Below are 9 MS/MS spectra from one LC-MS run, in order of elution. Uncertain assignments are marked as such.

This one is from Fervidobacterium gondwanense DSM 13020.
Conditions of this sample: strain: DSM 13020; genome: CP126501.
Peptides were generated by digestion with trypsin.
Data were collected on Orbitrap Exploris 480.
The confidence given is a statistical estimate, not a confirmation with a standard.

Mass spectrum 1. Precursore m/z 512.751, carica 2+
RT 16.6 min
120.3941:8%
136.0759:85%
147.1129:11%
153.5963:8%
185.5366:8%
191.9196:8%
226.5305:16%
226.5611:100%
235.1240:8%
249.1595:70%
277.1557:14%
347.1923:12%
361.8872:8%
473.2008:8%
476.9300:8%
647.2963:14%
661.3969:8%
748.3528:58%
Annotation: y1 +K = 147.11 | y3 +AE = 347.19 | y6 +GQD = 647.30 | y7 +T = 748.35 | b2 +YI = 277.16 | a2 = 249.16 | imm(Y) = 136.08
Ranking:
- YITGQDAEK (prob. 99%)
Calculated mass: 1023.4873 Da
Neutral mass: 1023.487 Da

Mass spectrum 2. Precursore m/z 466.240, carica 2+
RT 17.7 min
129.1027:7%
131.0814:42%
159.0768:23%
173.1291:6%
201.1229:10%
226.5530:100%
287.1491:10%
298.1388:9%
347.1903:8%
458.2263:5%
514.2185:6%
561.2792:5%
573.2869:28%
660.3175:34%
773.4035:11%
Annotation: y3 +AEK = 347.19 | y5 +PE = 573.29 | y5^2 = 287.15 | y6 +S = 660.32 | y7 +L = 773.40 | b2 +SA = 159.08 | y1-18 = 129.10 | y4-18 = 458.23 | a2 = 131.08 | int(LS-28) = 173.13 | int(LS) = 201.12 | int(PEA) = 298.14
Ranking:
- SALSPEAEK (prob. 99%)
Calculated mass: 930.4658 Da
Neutral mass: 930.465 Da

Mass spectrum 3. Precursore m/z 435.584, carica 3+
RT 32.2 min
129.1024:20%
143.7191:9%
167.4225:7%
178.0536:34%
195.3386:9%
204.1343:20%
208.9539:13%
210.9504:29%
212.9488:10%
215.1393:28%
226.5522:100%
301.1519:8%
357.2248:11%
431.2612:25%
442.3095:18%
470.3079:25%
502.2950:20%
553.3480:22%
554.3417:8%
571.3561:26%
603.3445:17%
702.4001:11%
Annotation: y2 +GK = 204.13 | y5 +GAV = 431.26 | y6 +A = 502.30 | y7 +T = 603.34 | b3 +RVT = 357.22 | b4 +I = 470.31 | b5 +T = 571.36 | b6 +M = 702.40 | y1-18 = 129.10 | b5-18 = 553.35 | int(TAGA) = 301.15
Ranking:
- RVTITMTAGAVGK (prob. 99%)
Calculated mass: 1303.7282 Da
Neutral mass: 1303.730 Da

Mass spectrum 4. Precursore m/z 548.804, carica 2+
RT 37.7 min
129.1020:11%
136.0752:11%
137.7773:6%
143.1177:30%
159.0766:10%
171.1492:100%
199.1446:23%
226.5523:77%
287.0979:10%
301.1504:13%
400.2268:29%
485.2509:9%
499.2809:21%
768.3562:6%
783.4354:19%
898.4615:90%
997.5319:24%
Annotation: y3 +N[Ammonia-loss]GK = 301.15 | y8 = 783.44 | y9 +D = 898.46 | y10 +V = 997.53 | b2 +VV = 199.14 | y1-18 = 129.10 | a2 = 171.15 | int(DGN) = 287.10
Ranking:
- VVDGNIVVN[Ammonia-loss]GK (prob. 70%)
Neutral mass: 1095.593 Da

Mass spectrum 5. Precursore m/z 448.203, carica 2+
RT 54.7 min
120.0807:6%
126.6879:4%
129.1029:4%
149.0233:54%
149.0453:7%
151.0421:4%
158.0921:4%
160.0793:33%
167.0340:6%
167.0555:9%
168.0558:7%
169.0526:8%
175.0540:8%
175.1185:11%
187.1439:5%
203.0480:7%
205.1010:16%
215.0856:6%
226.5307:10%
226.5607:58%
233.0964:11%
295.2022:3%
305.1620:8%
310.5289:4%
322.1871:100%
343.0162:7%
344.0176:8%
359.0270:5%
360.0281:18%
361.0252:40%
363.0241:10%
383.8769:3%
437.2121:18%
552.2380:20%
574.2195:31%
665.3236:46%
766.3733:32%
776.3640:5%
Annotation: y1 +R = 175.12 | y2 +F = 322.19 | y3 +D = 437.21 | y4 +D = 552.24 | b5 = 574.22 | y1-17 = 158.09 | y2-17 = 305.16 | imm(F) = 120.08
Ranking:
- M[Oxidation]PVDDFR (prob. 98%)
Calculated mass: 894.3906 Da
Neutral mass: 894.391 Da

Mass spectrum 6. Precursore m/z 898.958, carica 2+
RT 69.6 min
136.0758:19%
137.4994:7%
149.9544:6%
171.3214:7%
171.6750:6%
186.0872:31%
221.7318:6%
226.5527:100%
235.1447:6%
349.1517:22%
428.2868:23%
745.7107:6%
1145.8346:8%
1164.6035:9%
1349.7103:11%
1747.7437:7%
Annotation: y4 = 428.29 | y10 = 1164.60 | y12 +NA = 1349.71 | b2 +AN = 186.09 | b3 +Y = 349.15 | imm(Y) = 136.08
Ranking:
- ANYVNAYTTLEEPLAK (prob. 90%)
Calculated mass: 1795.8992 Da
Neutral mass: 1795.901 Da

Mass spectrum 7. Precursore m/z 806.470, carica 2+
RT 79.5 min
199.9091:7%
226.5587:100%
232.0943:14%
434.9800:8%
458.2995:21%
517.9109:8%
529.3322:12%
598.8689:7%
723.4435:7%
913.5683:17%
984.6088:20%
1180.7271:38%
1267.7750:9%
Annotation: y4 = 458.30 | y5 +A = 529.33 | y9 = 913.57 | y10 +A = 984.61 | y12 +PV = 1180.73 | y13 +S = 1267.78 | b3 +SGS = 232.09
Ranking:
- SGSLSPVAGLTLAPTLK (prob. 90%)
Calculated mass: 1610.9243 Da
Neutral mass: 1610.925 Da

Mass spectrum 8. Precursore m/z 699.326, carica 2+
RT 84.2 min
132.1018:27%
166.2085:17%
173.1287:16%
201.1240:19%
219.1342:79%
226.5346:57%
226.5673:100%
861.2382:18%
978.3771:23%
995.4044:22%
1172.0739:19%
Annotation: y1 +L = 132.10 | y2 +S = 219.13 | b9 = 995.40 | y2-18 = 201.12 | b9-17 = 978.38
Ranking:
- TGTYDENDVIASL (prob. 90%)
Calculated mass: 1396.6358 Da
Neutral mass: 1396.637 Da

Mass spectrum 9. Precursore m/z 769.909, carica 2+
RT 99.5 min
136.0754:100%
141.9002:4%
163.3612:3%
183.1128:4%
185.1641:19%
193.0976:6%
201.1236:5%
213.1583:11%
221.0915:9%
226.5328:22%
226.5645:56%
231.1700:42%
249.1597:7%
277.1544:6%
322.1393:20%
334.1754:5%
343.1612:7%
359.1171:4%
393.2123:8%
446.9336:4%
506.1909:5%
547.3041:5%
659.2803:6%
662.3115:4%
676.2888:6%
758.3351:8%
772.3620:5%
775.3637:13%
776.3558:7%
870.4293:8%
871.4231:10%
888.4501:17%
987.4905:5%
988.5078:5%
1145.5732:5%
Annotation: y2 +LV = 231.17 | b2 +VL = 213.16 | b7 = 775.36 | b8 +I = 888.45 | b11 +VTG = 1145.57 | b7-17 = 758.34 | b8-18 = 870.43 | b8-17 = 871.42 | a2 = 185.16 | int(VT-18) = 183.11 | int(GY-28) = 193.10 | int(VT) = 201.12 | int(GY) = 221.09 | int(YL-28) = 249.16 | int(YL) = 277.15 | int(TGY) = 322.14 | int(GYL) = 334.18 | int(LND) = 343.16 | int(NDE) = 359.12 | int(NDEF) = 506.19 | imm(Y) = 136.08
Ranking:
- VLNDEFGIVTGYLV (prob. 85%)
Calculated mass: 1537.8028 Da
Neutral mass: 1537.803 Da